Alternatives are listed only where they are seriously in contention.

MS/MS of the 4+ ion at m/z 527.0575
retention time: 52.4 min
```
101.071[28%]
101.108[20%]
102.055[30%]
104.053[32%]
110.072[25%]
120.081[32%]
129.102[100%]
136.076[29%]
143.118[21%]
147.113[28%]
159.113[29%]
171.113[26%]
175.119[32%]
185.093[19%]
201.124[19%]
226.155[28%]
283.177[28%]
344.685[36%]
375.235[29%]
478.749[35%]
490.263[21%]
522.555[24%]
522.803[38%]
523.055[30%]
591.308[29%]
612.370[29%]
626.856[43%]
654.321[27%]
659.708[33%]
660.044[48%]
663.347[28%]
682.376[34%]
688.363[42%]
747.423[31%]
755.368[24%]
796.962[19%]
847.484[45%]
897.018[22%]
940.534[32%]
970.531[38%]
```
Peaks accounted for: y1 +R (175.119), y3 +LS (375.235), y4 +D (490.263), y5 +T (591.308), y6 +P (688.363), y6++ (344.685), y9 +PGK (970.531), y12++ +GPK (626.856), y17++ (897.018), y18++ +S (940.534), y19+++ +P (659.708), b2 +KP (226.155), y13-NH3++ (682.376), a1 (101.108), p-H2O++++ (522.555), p-NH3++++ (522.803), internal-GPK (283.177), Q immonium (101.071), p-NH3++++ M+1 (523.055), y19+++ M+1 (660.044)
Proposed sequence: KPSITVVQGPKPGKPTDLSR, very high, 99%
Modifications: none
Calculated mass: 2104.2004 Da
Precursor mass error: +0.2 ppm
Explained intensity: 50%
Residues the ladder does not order: I4-Q8, G9-K11, P12-K14, L18-S19

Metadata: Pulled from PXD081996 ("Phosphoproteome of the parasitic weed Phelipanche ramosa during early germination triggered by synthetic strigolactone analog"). Phenol protein extraction with phosphatase inhibitors, SP3 trypsin digestion, TiO2 phosphopeptide enrichment; nanoLC (PepMap Neo C18, 120 min gradient) on Orbitrap Exploris 240, data-dependent HCD, label-free. Experimental condition: organism: Phelipanche ramosa; material: seeds. Cleavage enzyme: trypsin. Note that the data were acquired on Orbitrap Exploris 240 with HCD fragmentation.